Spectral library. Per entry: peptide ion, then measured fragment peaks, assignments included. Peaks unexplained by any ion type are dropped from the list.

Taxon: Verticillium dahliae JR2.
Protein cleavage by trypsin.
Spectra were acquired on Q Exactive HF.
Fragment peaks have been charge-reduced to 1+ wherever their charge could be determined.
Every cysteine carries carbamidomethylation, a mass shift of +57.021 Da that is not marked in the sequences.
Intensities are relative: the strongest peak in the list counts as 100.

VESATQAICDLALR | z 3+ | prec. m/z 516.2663
(133.043 9) = imm C(cam)
(157.133 6) = internal AI-CO
(158.093 2) = y1-NH3+
(159.077 2) = internal SA
(175.119 16) = y1+
(185.128 2) = internal AI
(201.124 16) = a2+
(212.102 2) = internal TQ-H2O
(229.119 14) = b2+
(230.114 4) = internal TQ
(276.064 6) = internal CD
(288.203 10) = y2+
(301.150 5) = internal ATQ
(359.240 14) = y3+
(389.148 5) = internal ICD
(411.221 2) = y11+++
(470.226 7) = b5-H2O+
(472.325 29) = y4+
(587.350 28) = y5+
(598.284 4) = b6-H2O+
(616.294 7) = b6+
(669.314 11) = b7-H2O+
(687.329 16) = b7+
(747.383 100) = y6+
(860.462 18) = y7+
(931.497 13) = y8+
ID confidence: 99%